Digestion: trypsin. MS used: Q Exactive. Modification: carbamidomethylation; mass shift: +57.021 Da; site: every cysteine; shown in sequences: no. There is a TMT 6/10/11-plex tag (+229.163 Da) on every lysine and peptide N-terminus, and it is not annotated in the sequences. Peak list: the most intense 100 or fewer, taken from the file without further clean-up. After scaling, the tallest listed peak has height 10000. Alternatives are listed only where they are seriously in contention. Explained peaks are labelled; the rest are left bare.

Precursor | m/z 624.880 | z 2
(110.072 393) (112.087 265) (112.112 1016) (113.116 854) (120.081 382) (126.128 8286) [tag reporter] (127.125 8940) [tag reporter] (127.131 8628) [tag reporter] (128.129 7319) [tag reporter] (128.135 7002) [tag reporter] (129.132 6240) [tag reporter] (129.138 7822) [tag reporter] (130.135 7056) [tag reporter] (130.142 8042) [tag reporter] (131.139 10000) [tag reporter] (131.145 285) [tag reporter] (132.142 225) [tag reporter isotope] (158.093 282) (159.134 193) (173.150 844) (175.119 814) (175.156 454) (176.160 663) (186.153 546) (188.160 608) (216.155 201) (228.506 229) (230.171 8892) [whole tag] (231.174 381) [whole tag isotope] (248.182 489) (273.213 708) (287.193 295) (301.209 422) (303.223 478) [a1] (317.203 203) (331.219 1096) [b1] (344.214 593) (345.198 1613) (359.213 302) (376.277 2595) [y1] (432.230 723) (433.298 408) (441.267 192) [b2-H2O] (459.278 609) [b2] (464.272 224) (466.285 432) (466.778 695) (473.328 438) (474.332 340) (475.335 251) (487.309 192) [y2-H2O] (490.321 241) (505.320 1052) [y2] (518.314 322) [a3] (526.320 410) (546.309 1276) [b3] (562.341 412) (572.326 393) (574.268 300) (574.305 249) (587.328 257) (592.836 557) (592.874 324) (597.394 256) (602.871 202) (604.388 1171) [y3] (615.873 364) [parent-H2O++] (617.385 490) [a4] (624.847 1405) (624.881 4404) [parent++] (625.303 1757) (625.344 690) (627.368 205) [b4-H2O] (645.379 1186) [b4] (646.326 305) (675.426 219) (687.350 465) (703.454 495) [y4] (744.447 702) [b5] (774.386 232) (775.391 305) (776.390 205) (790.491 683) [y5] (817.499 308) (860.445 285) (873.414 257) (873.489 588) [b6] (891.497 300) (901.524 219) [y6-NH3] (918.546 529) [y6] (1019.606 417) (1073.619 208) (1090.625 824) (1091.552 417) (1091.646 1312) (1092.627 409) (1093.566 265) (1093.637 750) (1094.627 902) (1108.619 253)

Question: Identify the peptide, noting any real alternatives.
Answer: TQSVVEK 99%

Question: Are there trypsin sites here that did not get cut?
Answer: No site was missed.

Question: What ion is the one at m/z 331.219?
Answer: m/z 331.219: b1, the first residue (T), charge 1+.

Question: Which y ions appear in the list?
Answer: y1, y2, y3, y4, y5 and y6.

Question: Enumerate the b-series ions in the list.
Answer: b1, b2, b3, b4, b5 and b6.